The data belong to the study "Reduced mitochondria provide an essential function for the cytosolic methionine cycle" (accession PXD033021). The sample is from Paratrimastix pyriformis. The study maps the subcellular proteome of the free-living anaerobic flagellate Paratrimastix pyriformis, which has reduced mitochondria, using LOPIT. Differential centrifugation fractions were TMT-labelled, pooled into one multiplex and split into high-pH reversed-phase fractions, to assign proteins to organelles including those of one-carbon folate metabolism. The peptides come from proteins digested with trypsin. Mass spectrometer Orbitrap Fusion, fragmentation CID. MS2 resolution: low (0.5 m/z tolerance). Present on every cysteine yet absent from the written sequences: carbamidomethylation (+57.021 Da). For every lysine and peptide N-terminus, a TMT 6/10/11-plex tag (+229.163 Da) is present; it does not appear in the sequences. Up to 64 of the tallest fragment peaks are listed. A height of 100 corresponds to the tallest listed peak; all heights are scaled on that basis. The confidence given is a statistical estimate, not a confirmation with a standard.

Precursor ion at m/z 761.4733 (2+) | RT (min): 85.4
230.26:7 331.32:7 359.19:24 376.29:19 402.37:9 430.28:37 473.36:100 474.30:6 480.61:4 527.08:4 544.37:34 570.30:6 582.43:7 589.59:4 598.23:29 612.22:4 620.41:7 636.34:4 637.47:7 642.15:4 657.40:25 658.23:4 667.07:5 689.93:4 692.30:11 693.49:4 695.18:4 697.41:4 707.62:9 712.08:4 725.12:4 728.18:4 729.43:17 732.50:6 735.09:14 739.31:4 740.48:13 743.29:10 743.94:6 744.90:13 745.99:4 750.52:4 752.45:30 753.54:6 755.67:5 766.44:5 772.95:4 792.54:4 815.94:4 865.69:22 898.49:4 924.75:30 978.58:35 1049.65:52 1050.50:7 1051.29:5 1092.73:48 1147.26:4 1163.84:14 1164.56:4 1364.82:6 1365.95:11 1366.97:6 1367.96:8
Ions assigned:
  376.29 y1
  473.36 y2
  544.37 y3
  657.40 y4
  924.75 y7
  1092.73 y9
  1163.84 y10
  582.43 y10^2
  359.19 b1
  430.28 b2
  598.23 b4
  766.44 b6
  865.69 b7
  978.58 b8
  1049.65 b9
  331.32 a1
  402.37 a2
  570.30 a4
  752.45 parent-H2O^2
  474.30 y2 M+1
  658.23 y4 M+1
  1050.50 b9 M+1
Candidates, best first:
* EAPAPAVIAPK: very strong
Molecular formula: C65[13C]8H122N14[15N]2O18
Calculated monoisotopic mass: 1520.9332 Da
Precursor mass error: -0.8 ppm
Intensity explained: 68%
Bond coverage: 8 of 10
Protein: F-box domain-containing protein (PAPYR_10312, A0ABQ8UC04)
Position in protein: 15-25
Precursor neutral mass: 1520.932 Da
Residues whose order the peaks leave open: P3-A4, P5-A6